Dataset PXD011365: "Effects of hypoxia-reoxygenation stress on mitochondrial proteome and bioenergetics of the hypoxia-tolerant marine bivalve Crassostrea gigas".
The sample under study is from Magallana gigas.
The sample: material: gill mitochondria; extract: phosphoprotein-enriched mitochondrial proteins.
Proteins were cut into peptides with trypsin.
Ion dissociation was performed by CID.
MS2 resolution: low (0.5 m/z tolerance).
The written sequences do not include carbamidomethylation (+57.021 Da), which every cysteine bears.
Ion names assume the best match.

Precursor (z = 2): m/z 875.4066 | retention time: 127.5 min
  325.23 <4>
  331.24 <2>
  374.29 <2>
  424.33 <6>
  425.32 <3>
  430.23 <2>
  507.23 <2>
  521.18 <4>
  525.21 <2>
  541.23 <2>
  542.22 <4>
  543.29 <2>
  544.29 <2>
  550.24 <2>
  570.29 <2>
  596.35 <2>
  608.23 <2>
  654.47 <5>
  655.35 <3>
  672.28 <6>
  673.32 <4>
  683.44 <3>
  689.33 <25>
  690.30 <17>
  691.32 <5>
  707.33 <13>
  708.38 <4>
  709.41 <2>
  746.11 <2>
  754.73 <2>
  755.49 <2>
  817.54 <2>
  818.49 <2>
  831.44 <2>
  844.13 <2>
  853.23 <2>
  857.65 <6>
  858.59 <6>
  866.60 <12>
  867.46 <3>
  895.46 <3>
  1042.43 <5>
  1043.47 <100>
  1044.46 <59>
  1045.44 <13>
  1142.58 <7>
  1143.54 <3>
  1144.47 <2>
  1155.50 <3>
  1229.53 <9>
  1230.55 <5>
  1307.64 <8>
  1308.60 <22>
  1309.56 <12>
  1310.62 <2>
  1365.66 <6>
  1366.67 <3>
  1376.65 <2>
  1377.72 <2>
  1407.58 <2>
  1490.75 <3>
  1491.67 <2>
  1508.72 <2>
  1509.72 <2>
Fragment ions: 654.47: y5 | 817.54: y6 +Y | 1043.47: y8 +PE | 1142.58: y9 +V | 1229.53: y10 +S | 1376.65: y11 +F | 1490.75: y12 +N | 374.29: b3 +MQN | 521.18: b4 +F | 608.23: b5 +S | 707.33: b6 +V | 689.33: b6-18 | 866.60: parent-18^2+ | 655.35: y5 isotope | 708.38: b6 isotope | 1044.46: y8 isotope | 1143.54: y9 isotope | 1230.55: y10 isotope | 1377.72: y11 isotope | 1491.67: y12 isotope
ID: MQNFSVPEYFNFAR - 99%
Modified residues: none; Elemental formula: C81H112N20O22S; Monoisotopic mass: 1748.7981 Da; Share of listed intensity explained: 59%; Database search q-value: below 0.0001